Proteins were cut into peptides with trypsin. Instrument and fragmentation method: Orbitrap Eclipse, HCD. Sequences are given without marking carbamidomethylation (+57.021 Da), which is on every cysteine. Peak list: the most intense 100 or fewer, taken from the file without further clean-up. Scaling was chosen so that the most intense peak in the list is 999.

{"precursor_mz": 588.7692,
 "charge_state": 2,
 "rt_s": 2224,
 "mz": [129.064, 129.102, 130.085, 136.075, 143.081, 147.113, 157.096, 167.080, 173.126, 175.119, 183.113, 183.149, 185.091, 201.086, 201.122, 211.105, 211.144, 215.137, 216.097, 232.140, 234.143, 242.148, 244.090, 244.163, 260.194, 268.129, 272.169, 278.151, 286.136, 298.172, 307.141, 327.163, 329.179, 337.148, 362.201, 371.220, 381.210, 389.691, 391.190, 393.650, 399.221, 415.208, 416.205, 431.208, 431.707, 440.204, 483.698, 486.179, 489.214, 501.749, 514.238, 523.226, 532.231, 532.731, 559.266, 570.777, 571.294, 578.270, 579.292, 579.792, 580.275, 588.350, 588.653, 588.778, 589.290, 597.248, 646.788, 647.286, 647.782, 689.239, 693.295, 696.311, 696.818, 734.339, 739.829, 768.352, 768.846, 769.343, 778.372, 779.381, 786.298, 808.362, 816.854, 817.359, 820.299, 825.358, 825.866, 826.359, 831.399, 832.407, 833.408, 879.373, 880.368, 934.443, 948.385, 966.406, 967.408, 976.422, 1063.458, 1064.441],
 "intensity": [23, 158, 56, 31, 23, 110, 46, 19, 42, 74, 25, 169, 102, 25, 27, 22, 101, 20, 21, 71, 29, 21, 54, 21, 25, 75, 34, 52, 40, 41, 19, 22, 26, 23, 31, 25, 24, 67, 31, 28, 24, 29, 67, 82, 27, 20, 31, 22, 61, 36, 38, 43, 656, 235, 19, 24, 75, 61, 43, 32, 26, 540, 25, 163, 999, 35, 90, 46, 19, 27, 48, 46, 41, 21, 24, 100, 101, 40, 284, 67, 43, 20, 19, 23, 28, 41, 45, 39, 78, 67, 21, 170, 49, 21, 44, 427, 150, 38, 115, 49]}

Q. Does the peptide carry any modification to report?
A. Modifications to report: none.

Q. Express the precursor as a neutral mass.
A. Using (m/z − 1.00728) × 2, the mass is 1175.524 Da.

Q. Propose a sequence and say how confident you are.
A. LPSGEDYHMK, 99%

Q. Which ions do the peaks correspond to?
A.
y_9^2+ 532.231
y_8 966.406
y_9^2+ isotope 532.731
y_7 879.373
a_2 183.149
y_1-18 129.102
y_8 isotope 967.408
y_9 1063.458
y_1 147.113
internal-PS 185.091
b_2 211.144
y_4 578.270
y_1-17 130.085
y_2 278.151
y_5 693.295
internal-PS-28 157.096
y_8-18 948.385
y_9-18^2+ 523.226
b_3 298.172
y_8^2+ 483.698
imm Y 136.075
y_3 415.208
internal-PSGED 486.179
internal-PS-18 167.080

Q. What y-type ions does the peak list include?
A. y1, y2, y3, y4, y5, y7, y8 and y9.